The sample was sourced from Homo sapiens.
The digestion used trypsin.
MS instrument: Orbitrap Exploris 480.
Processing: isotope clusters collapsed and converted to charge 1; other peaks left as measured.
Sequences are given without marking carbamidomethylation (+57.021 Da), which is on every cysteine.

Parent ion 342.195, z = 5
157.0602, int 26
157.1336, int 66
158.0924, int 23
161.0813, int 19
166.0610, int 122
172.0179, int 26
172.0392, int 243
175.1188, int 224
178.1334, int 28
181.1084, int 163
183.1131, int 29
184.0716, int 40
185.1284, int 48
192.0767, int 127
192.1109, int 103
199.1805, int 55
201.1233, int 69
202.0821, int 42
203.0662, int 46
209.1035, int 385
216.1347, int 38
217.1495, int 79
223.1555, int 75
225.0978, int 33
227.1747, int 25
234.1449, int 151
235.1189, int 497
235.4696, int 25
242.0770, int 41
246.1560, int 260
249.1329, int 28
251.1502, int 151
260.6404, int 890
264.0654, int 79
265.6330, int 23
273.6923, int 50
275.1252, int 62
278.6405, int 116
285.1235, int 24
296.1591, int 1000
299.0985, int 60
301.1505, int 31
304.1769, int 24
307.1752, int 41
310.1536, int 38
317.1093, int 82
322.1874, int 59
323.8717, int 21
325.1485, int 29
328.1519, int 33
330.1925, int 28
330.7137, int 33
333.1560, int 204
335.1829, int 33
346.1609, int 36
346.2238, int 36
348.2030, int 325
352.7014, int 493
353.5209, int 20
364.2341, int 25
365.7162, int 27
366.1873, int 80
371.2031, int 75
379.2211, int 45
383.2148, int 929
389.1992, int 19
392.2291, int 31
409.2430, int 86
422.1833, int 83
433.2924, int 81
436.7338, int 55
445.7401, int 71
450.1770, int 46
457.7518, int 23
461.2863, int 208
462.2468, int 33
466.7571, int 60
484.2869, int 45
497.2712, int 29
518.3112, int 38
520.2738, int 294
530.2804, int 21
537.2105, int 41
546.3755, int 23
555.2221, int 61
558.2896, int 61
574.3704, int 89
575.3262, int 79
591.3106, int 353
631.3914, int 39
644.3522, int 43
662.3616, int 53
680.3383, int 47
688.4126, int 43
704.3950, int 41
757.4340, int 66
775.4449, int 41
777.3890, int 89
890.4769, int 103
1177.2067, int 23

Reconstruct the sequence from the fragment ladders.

The precursor appears at m/z 342.195 with charge 5+; its neutral mass is 1705.939 Da.

y series (read from the C-terminus; start 19.018, water plus a proton):
y1 175.1188: +156.1010 = R
y2 246.1560: +71.0372 = A
y3 383.2148: +137.0588 = H
y4 520.2738: +137.0590 = H
y5 591.3106: +71.0368 = A
y6 704.3950: +113.0844 = L/I
Delta mass, final y ion to intact peptide (MH+): 1002.55 = a stretch of undetermined residues

The b ladder begins at 1.007 (a proton) and is read from the N-terminus:
b(n) 348.2030: +347.1957 = a stretch of undetermined residues
b(n) 461.2863: +113.0833 = L/I
b(n) 574.3704: +113.0841 = L/I
b(n) 631.3914: +57.0210 = G
b(n) 688.4126: +57.0212 = G
b(n) 775.4449: +87.0323 = S
b(n) 890.4769: +115.0320 = D

b 890.4769 plus y 704.3950 differs from the neutral mass plus two protons by 113.08 = L/I

Result: [347.1957 Da]LLGGSDLLAHHAR, incomplete where a mass is shown. L = Leu or Ile.

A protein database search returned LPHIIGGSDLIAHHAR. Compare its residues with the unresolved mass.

Gap 347.1957 -> LPH (347.196)
Total: 1705.938 Da calculated, 1705.939 Da from the precursor.

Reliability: confident
Peak annotations:
ion	m/z
y1	175.1188
y2	246.1560
y3	383.2148
y3++	192.1109
y4	520.2738
y4++	260.6404
y5	591.3106
y5++	296.1591
y6	704.3950
y6++	352.7014
y6+++	235.4696
y7++	409.2430
y8++	466.7571
b3	348.2030
b4	461.2863
b5	574.3704
b6	631.3914
b7	688.4126
b8	775.4449
b9	890.4769
b9++	445.7401
y1-NH3	158.0924
y3-NH3	366.1873
y8-H2O++	457.7518
y11-H2O++	558.2896
b3-H2O	330.1925
b8-H2O	757.4340
b8-H2O++	379.2211
b9-H2O++	436.7338
a4	433.2924
a5	546.3755
internal IA-CO	157.1336
internal AH-CO	181.1084
internal GGS-H2O	184.0716
internal IA	185.1284
internal II-CO	199.1805
internal GGS	202.0821
internal SD	203.0662
internal AH	209.1035
internal HI-CO	223.1555
internal II	227.1747
internal PH	235.1189
internal HI	251.1502
internal HH	275.1252
internal GGSD	317.1093
internal IAH	322.1874
internal AHH	346.1609
internal HII	364.2341
internal PHIIG	518.3112
internal PHIIGG	575.3262